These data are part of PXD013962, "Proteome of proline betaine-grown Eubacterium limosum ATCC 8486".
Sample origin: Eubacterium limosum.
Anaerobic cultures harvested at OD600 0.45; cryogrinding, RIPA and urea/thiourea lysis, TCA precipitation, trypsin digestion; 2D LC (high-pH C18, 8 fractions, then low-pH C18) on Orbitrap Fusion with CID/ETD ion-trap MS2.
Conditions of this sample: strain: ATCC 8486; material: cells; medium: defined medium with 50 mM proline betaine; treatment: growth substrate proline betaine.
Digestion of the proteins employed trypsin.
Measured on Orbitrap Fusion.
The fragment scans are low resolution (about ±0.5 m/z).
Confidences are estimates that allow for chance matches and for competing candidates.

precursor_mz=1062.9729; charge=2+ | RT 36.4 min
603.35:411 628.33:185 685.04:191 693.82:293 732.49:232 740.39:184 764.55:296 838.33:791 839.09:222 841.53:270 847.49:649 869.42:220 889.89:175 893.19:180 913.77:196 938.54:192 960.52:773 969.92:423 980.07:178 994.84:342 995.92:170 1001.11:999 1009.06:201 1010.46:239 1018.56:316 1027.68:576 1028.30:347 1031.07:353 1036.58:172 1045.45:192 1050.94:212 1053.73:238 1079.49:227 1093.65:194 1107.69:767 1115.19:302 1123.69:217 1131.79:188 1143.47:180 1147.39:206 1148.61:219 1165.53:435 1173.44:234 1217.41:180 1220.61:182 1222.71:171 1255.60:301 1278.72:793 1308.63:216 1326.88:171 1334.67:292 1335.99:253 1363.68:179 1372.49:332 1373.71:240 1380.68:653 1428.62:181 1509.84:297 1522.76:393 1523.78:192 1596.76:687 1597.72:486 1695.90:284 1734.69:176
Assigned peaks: b12 at 1278.72, y8 at 960.52, y9 at 1107.69, y13 at 1596.76, y11 at 1380.68, y7 at 847.49, y13 isotope at 1597.72, b11 at 1165.53, y17++ at 969.92, y5 at 603.35, b14 at 1522.76, b10 at 1018.56, y12 at 1509.84, y14 at 1695.90, y6 at 732.49, b14 isotope at 1523.78, y10 at 1220.61, y11-NH3 at 1363.68, b16 at 1734.69
Peptide matches:
- DAGGEVSEC(+57.02)LFIDEPDPFK: firm, 99%
Elemental formula: C93H137N21O34S | Calculated monoisotopic mass: 2123.9358 Da | Share of listed intensity explained: 41% | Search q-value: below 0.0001 | Precursor neutral mass: 2123.931 Da | Order taken from the database: D1-A2, G3-E5, P15-D16, P17-K19